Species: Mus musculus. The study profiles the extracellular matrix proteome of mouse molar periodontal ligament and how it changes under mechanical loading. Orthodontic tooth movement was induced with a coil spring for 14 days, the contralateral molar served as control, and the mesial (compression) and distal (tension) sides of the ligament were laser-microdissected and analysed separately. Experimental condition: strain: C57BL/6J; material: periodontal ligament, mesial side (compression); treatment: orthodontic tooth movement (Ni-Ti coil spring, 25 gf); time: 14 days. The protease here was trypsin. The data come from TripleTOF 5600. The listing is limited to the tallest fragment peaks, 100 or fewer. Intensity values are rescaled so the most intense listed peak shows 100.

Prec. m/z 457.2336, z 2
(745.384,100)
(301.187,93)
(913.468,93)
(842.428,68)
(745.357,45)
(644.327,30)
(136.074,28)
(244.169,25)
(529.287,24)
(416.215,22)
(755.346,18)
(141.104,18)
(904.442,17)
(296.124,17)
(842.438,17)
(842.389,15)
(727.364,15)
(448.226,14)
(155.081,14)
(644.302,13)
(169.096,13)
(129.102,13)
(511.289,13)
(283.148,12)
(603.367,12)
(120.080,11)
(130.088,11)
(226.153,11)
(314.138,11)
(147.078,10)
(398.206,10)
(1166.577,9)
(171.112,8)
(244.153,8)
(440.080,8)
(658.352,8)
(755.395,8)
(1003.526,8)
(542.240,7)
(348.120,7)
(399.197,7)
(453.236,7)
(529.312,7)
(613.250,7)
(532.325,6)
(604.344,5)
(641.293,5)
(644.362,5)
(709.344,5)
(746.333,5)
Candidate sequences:
#1 APTDIDGPK (prob. 0.99)
Formula: C39H64N10O15
Precursor mass error: -2.9 ppm
Matched intensity: 62%
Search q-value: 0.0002
Source protein: Tenascin-N (Tnn, Q80Z71)
Organism: Mus musculus
Measured neutral mass: 912.453 Da
Marked peaks: {"y1-H2O": 129.10, "y1-NH3": 130.09, "a2": 141.10, "internal GP": 155.08, "b2": 169.10, "y2": 244.17, "internal PTD-H2O": 296.12, "y3": 301.19, "internal PTD": 314.14, "y4-H2O": 398.21, "y4": 416.22, "prec-H2O++": 448.23, "y5-H2O": 511.29, "y6": 644.33, "y7-H2O": 727.36, "y7": 745.38, "y8": 842.43, "prec": 913.47}